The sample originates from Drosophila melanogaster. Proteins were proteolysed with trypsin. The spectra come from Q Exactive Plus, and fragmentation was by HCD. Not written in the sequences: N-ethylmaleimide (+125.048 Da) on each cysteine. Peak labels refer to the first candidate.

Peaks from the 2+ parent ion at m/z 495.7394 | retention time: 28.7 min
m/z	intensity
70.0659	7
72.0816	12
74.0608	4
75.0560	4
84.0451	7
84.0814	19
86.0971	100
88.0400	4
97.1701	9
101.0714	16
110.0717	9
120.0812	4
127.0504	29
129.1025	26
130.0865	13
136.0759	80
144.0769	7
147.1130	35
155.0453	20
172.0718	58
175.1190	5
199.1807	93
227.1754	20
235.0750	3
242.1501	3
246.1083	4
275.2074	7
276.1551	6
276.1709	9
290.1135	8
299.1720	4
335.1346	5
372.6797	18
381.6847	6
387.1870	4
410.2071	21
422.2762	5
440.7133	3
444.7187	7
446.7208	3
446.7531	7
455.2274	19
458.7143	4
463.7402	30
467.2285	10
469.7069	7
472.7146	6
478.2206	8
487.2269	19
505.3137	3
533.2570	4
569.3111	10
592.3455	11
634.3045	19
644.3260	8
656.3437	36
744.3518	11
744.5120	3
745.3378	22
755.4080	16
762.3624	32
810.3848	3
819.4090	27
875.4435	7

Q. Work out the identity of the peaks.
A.
147.1130 → y1
275.2074 → y2
422.2762 → y3
569.3111 → y4
656.3437 → y5
819.4090 → y6
410.2071 → y6^2
467.2285 → y7^2
172.0718 → b2
335.1346 → b3
129.1025 → y1-H2O
130.0865 → y1-NH3
505.3137 → y4-CH4SO
592.3455 → y5-CH4SO
755.4080 → y6-CH4SO
458.7143 → y7-NH3^2
155.0453 → b2-NH3
144.0769 → a2
463.7402 → precursor-CH4SO^2
487.2269 → precursor-NH3^2
84.0814 → K-NH3 immonium
120.0812 → F immonium
136.0759 → Y immonium

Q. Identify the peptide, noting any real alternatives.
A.
  GNYSM[Oxidation]FKK	99%
Probably mixed in: LIQTQEEK (2+, m/z 494.77): b2 227.1754, y2 276.1551, y4 533.2570, y5 634.3045, y6 762.3624, y7 875.4435